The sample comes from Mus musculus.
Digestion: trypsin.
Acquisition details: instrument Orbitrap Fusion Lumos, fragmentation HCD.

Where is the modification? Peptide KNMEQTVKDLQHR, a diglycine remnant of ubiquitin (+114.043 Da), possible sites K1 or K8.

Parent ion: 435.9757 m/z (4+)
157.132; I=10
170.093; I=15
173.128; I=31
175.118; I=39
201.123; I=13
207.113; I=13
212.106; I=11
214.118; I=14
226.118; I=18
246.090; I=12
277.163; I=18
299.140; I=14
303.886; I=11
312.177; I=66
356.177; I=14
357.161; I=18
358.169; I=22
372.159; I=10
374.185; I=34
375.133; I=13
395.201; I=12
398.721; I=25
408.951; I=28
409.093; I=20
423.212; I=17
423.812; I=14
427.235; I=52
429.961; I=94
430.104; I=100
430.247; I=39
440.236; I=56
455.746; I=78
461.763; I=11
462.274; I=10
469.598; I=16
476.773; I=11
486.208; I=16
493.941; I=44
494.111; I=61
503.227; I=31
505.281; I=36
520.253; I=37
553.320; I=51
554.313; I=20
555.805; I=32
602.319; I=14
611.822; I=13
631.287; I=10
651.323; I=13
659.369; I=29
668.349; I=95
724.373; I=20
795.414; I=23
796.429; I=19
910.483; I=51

Compatible with y6++ at 455.746, y7++ at 505.281 and y6+ at 910.483: K8. Not compatible: K1. Assigned site K8: KNMEQTVK[+114.0429]DLQHR.

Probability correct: 99%
Marked peaks: int TV-CO (173.13), y1+ (175.12), int TV (201.12), y3-NH3++ (212.11), b2-NH3+ (226.12), int NM (246.09), y4++ (277.16), y2+ (312.18), b3-H2O+ (356.18), b3-NH3+ (357.16), int K[+114.0429]D (358.17), b3+ (374.19), int NME (375.13), y3-NH3+ (423.21), y3+ (440.24), y6++ (455.75), b4-NH3+ (486.21), b4+ (503.23), y7++ (505.28), y4+ (553.32), y8++ (555.81), b5+ (631.29), b10++ (651.32), y5+ (668.35), y6+ (910.48)